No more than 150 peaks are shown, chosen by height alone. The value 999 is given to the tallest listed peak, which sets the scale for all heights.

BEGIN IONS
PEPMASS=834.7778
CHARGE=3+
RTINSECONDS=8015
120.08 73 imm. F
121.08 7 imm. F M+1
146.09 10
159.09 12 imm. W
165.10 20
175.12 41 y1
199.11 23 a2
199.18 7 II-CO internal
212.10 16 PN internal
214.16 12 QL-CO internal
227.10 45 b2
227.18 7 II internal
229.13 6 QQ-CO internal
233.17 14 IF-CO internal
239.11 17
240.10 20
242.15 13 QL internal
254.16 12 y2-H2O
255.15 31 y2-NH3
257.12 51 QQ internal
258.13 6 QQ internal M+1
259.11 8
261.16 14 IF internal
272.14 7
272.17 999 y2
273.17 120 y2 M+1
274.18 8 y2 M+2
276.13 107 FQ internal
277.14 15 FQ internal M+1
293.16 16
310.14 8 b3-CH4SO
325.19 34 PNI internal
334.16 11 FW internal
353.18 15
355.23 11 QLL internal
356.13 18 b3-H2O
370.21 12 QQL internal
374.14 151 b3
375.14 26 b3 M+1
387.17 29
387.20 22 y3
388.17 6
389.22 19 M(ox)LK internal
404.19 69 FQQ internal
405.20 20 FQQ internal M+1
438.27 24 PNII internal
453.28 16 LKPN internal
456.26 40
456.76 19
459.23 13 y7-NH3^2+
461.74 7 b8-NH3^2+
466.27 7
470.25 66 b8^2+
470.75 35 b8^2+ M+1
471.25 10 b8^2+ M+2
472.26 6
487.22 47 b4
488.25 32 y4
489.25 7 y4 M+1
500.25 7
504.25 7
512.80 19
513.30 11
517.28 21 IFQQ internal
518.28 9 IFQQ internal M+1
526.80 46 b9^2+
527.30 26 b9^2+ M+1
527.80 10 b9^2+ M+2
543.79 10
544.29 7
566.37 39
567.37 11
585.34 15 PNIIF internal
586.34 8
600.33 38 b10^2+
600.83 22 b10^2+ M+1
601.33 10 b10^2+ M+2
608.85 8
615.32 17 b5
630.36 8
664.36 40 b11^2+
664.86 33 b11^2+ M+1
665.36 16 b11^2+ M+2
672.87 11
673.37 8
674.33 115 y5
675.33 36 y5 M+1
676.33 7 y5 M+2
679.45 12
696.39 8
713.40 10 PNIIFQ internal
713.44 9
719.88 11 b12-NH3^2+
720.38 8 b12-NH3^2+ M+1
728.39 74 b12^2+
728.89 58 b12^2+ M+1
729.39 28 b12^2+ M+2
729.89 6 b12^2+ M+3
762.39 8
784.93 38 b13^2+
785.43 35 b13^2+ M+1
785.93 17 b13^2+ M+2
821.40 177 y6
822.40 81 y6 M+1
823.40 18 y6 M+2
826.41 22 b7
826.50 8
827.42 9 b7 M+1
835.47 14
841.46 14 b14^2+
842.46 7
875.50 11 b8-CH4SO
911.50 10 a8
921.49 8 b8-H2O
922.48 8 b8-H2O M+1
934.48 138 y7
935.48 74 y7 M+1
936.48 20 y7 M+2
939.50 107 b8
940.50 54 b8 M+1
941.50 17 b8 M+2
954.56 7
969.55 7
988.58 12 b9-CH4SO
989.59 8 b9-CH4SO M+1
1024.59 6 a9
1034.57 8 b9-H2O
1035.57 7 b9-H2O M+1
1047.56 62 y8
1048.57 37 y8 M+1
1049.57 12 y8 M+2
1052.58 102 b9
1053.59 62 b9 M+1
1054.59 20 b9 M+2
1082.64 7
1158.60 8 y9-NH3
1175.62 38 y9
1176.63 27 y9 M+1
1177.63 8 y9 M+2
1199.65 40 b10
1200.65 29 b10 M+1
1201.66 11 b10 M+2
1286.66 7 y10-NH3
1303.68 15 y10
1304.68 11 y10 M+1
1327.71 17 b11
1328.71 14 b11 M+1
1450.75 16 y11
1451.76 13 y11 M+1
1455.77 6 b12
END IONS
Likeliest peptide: (+26)-EAM(ox)LKPNIIFQQLLFWTDPR, probability 80%
Precursor neutral mass: 2501.312 Da

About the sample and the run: Derived from Saccharomyces cerevisiae. Purified proteins crosslinked with BS3 (or EDC/NHS), resolved by SDS-PAGE, bands reduced, alkylated, digested with GluC plus trypsin or trypsin only; EASY-Spray 50 cm C18 nanoLC, Orbitrap Fusion Lumos, high/high MS and MS2 in Orbitrap. Sample details: material: recombinant Sgo1 (350-590) with Ycg1 (6-932, delta 499-555)-Brn1 (384-529); treatment: BS3 crosslinking; extract: gel band, trypsin digest. For digestion, trypsin was used. These spectra were measured on Orbitrap Fusion Lumos.